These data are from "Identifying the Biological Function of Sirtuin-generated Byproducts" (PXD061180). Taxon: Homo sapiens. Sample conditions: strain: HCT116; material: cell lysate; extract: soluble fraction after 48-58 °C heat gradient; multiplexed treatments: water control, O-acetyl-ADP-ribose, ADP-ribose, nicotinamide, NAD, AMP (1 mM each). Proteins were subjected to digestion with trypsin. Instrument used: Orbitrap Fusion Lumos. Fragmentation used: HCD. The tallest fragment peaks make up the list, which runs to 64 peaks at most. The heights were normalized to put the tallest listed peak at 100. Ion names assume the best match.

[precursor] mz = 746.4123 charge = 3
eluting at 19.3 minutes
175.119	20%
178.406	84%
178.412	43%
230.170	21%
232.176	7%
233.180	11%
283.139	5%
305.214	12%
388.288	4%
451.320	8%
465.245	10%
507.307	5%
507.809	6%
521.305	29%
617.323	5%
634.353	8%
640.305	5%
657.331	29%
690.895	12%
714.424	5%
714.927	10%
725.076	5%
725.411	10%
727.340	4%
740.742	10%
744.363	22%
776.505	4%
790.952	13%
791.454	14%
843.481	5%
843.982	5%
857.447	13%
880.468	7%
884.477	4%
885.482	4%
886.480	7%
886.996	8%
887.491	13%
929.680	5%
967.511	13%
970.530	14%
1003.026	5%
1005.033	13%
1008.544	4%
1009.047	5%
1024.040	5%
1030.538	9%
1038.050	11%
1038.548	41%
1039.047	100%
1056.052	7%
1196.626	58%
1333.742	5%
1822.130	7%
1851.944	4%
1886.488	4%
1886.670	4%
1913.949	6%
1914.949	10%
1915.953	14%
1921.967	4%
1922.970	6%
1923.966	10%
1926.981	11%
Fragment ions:
* 175.119 = y1 +R
* 657.331 = y6
* 744.363 = y7 +S
* 857.447 = y8 +L
* 970.530 = y9 +L
* 1196.626 = y11 +PE
* 843.481 = y13++ +GK[TMTpro]
* 886.996 = y14++ +S
* 465.245 = b1 +[TMTpro]-C[Carbamidomethyl]
* 521.305 = b4++ +SGK[TMTpro]
* 634.353 = b6++ +PE
* 690.895 = b7++ +L
* 790.952 = b9++ +LS
* 640.305 = y6-NH3
* 727.340 = y7-NH3
* 740.742 = precursor-NH3+++
* 283.139 = int(PGQ)
* 305.214 = intact tag
* 791.454 = b9++ iso1
* 843.982 = y13++ iso1
* 887.491 = y14++ iso1
Call: [TMTpro]-C[Carbamidomethyl]SGK[TMTpro]PELLSPGQAER
P(correct): 0.99
Chemical formula: C83[13C]14H163N23[15N]4O30S
Monoisotopic mass: 2236.2131 Da
Backbone bonds with an ion: 8 of 14
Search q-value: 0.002
From protein: G protein-regulated inducer of neurite outgrowth 1 (GPRIN1, Q7Z2K8)
Location: 428-442
Protein's organism: Homo sapiens
Precursor neutral mass: 2236.215 Da
Specificity: one end was not made by the enzyme
Stretches of unproven order: G3-K4, P5-E6, P10-E14